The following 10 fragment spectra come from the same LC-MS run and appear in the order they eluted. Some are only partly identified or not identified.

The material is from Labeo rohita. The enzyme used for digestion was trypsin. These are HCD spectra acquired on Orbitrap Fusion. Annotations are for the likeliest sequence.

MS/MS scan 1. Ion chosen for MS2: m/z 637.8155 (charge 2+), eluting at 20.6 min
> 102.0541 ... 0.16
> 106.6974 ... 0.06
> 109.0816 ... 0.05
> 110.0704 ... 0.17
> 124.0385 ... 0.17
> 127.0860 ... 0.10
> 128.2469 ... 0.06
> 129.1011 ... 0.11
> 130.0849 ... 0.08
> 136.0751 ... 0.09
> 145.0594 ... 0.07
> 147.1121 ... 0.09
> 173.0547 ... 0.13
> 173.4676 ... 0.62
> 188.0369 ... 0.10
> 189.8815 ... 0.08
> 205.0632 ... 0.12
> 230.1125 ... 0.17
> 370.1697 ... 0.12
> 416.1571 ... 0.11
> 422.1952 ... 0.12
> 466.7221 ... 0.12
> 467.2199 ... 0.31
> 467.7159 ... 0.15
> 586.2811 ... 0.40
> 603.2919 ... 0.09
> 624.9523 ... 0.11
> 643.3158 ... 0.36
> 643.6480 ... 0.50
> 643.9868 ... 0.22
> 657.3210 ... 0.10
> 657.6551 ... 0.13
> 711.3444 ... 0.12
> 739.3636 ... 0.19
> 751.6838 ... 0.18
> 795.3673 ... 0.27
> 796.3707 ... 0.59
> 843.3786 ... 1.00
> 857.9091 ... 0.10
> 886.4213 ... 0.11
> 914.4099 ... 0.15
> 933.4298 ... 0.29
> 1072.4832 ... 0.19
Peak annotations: nothing assigned
What it could be: no reliable match

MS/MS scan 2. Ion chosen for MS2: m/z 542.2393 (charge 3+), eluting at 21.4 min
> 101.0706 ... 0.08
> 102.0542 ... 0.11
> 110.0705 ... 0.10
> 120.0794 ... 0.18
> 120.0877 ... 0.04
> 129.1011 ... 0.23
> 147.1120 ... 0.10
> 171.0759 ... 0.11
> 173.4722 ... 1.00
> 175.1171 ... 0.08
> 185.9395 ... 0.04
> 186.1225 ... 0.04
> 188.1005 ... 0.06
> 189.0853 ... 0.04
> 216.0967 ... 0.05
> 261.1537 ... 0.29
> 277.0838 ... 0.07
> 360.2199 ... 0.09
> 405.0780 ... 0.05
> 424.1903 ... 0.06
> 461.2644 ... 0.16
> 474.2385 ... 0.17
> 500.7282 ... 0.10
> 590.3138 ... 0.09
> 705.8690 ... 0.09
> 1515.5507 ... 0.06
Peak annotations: nothing assigned
What it could be: no peptide assigned

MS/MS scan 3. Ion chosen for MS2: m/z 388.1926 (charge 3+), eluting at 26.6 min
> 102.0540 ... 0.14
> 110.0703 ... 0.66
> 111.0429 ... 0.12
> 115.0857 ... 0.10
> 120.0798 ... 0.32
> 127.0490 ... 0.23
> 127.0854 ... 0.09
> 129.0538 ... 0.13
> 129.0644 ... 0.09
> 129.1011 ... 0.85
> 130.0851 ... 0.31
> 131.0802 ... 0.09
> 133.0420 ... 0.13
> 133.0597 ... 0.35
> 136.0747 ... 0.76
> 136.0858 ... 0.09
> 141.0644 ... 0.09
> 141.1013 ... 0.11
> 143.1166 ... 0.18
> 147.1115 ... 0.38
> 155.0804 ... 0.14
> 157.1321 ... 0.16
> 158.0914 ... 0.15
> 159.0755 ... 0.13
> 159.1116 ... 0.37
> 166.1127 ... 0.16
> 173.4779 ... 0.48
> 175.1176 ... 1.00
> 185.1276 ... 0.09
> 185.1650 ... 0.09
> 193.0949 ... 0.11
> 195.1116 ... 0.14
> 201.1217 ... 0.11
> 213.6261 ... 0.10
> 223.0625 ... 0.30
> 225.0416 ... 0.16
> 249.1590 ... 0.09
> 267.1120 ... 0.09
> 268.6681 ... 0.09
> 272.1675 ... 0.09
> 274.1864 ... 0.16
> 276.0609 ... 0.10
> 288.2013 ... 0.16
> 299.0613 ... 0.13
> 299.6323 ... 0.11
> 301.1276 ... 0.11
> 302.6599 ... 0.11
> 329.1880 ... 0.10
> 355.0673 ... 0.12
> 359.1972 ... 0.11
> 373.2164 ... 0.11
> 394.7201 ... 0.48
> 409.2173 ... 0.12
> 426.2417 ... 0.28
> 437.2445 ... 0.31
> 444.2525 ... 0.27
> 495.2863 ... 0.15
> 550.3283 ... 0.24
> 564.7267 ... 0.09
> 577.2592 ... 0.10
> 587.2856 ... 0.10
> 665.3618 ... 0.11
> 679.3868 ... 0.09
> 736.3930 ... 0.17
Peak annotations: {"175.12": "y1", "166.11": "y2(2+)", "302.66": "y5(2+)", "359.20": "y6(2+)", "394.72": "y7(2+)", "444.25": "y8(2+)", "276.06": "b2", "158.09": "y1-17", "587.29": "y5-17", "133.04": "imm C(cam)"}
What it could be:
#1 DC(+57.02)VAIASDRR (confidence 90%)
Matched intensity: 20% | Residues the ladder does not order: D1-C2, A6-D8

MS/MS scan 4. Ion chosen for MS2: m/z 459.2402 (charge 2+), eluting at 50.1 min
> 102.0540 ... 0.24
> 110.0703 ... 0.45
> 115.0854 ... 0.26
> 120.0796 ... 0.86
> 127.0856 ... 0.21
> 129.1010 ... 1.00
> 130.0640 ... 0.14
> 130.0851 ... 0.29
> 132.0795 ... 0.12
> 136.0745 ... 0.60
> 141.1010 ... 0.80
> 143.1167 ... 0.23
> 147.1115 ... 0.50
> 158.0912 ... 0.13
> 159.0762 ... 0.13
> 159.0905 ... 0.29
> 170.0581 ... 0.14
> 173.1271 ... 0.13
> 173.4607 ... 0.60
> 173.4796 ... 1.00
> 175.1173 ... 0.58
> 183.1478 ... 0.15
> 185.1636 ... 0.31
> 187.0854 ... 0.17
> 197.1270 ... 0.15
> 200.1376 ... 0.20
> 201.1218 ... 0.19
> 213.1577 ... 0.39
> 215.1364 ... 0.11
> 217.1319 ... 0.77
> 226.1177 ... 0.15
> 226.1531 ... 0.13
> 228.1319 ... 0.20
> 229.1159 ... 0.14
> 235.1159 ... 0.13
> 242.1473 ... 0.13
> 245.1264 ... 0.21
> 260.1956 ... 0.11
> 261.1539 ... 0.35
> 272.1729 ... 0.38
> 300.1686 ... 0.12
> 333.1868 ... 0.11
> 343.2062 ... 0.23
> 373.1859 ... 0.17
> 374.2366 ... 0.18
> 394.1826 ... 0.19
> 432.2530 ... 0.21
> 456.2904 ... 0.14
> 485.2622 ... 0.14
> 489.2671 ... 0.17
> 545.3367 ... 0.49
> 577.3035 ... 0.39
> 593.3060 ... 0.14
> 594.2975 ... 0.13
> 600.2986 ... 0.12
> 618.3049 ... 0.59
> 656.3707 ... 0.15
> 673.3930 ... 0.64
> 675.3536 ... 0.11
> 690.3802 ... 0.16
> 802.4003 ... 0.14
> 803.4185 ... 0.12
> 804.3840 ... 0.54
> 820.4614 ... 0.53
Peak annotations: {"147.11": "y1", "261.15": "y2", "374.24": "y3", "489.27": "y4", "618.30": "y5", "804.38": "y6", "300.17": "b2", "129.10": "y1-18", "130.09": "y1-17", "600.30": "y5-18", "394.18": "y6-17(2+)", "272.17": "a2", "102.05": "imm E", "159.09": "imm W"}
What it could be:
#1 LWEDLNK (confidence 95%)
Matched intensity: 26% | Residues the ladder does not order: none

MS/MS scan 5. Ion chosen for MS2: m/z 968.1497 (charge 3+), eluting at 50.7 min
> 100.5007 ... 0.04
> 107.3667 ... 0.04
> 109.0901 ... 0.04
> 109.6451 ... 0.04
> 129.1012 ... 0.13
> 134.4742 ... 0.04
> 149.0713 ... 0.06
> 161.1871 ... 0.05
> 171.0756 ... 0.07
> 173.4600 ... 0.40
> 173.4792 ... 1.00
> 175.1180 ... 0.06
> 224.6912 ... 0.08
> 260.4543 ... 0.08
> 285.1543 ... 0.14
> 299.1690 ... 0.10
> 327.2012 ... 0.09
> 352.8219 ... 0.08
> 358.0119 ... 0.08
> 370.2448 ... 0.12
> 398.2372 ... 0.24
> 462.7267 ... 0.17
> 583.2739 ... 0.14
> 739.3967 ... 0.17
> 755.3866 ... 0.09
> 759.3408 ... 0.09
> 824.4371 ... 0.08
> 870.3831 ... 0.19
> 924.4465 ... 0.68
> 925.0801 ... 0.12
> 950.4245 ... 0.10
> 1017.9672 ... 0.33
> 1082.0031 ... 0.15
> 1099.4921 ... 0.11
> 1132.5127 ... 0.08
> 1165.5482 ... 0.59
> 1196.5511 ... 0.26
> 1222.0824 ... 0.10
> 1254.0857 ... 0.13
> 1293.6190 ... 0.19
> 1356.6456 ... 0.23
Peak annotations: nothing assigned
What it could be: no reliable match

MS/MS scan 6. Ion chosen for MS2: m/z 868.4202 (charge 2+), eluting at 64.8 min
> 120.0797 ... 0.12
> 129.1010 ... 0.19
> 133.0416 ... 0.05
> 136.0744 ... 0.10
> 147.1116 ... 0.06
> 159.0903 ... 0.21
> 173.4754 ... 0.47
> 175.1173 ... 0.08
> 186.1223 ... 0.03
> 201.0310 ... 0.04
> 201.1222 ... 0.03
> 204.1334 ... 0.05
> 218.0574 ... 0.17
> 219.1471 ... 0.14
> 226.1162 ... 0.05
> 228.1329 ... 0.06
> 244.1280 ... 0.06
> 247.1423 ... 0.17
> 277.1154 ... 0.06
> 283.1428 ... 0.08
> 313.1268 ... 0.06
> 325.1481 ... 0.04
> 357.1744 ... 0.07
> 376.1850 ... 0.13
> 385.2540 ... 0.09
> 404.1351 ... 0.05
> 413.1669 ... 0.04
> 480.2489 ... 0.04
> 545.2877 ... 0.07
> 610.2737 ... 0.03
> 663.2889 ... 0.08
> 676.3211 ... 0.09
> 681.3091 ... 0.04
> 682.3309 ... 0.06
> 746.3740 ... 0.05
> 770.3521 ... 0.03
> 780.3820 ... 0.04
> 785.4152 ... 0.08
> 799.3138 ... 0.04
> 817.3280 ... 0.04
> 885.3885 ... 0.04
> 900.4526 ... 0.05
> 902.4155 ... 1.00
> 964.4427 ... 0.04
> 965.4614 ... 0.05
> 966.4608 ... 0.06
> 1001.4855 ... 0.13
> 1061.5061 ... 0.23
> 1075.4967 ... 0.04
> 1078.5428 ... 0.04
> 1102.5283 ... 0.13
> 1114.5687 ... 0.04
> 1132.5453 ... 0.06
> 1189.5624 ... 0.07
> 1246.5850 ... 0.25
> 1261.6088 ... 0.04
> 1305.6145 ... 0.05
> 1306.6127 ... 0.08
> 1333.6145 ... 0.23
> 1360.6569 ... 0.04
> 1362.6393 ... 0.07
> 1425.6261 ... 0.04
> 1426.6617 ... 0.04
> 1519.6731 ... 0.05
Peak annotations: {"147.11": "y1", "663.29": "y6", "964.44": "y9", "1061.51": "y10", "1132.55": "y11", "1360.66": "y13", "247.14": "b2", "376.19": "b3", "129.10": "y1-18", "244.13": "y2-17", "219.15": "a2", "120.08": "imm F"}
What it could be:
#1 VFEIDAPTTVGEDTNK (confidence 90%)
Matched intensity: 21% | Residues the ladder does not order: V1-F2, I4-D5, T8-V10, G11-N15
Another precursor seems to contribute: GC(+57.02)WSGSTVPEMC(+57.02)PIR/2 at m/z 868.88, with y1 175.12, b2 218.06, y3 385.25, b3 404.14, y5 676.32, y7 902.42, y8 1001.49, y9 1102.53, y10 1189.56, y11 1246.59, y12 1333.61

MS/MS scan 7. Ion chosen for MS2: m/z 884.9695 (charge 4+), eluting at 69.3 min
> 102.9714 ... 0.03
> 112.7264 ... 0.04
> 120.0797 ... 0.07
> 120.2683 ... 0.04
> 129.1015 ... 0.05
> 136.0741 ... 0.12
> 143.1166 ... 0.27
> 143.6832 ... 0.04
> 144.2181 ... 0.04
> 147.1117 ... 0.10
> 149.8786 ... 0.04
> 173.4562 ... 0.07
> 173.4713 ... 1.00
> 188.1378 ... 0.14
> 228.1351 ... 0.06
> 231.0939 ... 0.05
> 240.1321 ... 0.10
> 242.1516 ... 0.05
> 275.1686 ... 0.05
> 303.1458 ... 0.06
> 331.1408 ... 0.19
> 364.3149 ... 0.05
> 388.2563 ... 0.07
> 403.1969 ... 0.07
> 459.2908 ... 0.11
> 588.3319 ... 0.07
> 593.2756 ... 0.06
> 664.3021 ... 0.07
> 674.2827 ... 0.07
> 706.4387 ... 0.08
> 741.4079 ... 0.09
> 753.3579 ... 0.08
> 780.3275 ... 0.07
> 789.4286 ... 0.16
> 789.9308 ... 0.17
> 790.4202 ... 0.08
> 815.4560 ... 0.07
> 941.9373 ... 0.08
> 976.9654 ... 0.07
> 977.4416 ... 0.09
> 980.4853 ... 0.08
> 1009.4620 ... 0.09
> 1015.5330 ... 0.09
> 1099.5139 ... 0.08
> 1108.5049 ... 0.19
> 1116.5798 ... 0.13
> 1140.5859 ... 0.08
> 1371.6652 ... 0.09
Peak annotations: {"147.11": "y1", "275.17": "y2", "388.26": "y3", "459.29": "y4", "588.33": "y5", "815.46": "y7", "1015.53": "y9", "1116.58": "y10", "980.49": "y19(2+)", "789.43": "b15(2+)", "129.10": "y1-18", "789.93": "b15(2+) isotope"}
What it could be:
#1 KRPEPIVITGTGEAQPTSTSIDAATEANLEALQK (confidence 90%)
Matched intensity: 23% | Residues the ladder does not order: K1-Q15, P16-A24, E26-A27, N28-L29

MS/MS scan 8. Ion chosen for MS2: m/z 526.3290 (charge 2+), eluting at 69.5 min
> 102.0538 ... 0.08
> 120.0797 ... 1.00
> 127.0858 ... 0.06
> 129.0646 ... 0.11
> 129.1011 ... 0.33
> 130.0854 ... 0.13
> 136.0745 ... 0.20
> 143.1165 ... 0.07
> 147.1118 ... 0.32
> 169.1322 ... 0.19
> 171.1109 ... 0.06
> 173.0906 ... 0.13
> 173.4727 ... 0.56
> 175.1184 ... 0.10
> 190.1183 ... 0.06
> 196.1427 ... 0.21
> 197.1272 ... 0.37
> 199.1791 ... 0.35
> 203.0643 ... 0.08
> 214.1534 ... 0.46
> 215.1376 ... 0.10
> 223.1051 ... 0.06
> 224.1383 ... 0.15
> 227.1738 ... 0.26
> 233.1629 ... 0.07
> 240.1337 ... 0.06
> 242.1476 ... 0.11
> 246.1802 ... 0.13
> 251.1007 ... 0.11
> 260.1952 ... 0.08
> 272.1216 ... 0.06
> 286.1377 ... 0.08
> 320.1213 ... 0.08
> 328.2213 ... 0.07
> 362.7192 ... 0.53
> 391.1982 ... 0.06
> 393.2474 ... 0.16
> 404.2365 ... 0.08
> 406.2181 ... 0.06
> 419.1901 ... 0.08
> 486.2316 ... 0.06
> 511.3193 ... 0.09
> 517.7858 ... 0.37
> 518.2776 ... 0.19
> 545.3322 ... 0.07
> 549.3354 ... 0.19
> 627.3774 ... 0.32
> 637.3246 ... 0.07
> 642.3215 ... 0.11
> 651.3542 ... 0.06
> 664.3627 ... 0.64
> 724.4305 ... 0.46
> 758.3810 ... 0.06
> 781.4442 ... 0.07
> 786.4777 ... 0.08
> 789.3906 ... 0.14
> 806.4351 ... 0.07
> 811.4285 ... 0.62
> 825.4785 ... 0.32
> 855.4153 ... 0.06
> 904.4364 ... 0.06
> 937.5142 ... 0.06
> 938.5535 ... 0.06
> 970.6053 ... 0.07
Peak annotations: {"175.12": "y1", "627.38": "y5", "724.43": "y6", "362.72": "y6(2+)", "825.48": "y7", "938.55": "y8", "227.17": "b2", "328.22": "b3", "404.24": "y7-18(2+)", "199.18": "a2", "102.05": "imm E"}
What it could be:
#1 ILTPPELLR (confidence 75%)

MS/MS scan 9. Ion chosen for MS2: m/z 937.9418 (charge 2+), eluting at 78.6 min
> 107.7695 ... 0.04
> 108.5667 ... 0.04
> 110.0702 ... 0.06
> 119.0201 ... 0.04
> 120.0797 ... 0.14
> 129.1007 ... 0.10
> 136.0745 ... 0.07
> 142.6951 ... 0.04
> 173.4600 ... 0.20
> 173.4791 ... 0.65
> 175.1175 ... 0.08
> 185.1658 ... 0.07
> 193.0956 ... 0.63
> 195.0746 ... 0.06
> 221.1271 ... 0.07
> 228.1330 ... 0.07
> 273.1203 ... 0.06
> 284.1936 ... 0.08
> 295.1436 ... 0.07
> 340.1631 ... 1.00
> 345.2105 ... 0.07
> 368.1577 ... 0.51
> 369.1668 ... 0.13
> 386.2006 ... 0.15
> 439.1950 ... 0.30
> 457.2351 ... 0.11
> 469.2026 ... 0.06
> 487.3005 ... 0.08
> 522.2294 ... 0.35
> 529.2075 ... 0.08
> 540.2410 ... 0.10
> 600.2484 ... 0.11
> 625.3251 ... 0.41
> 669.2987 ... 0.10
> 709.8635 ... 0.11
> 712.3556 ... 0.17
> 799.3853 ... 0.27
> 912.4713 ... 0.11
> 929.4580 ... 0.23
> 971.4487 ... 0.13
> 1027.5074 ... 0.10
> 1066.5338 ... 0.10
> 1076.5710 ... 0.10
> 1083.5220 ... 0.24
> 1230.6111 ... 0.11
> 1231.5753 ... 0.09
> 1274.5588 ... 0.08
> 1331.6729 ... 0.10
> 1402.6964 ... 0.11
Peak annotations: nothing assigned
What it could be: not identified

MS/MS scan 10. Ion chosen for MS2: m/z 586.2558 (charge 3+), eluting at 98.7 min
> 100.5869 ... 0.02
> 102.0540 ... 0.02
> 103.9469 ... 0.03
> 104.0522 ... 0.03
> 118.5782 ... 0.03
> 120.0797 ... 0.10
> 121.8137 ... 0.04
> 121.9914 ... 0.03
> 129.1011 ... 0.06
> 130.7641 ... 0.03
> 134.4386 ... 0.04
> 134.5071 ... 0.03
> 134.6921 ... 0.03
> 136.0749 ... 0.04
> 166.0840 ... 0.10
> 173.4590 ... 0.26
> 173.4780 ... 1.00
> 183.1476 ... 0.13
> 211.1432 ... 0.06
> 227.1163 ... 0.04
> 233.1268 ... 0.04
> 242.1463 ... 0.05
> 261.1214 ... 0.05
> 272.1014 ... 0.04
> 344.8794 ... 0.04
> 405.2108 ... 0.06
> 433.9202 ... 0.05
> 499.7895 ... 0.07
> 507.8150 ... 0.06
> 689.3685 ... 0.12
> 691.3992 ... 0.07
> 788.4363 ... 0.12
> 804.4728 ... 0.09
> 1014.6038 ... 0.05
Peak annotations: nothing assigned
What it could be: none found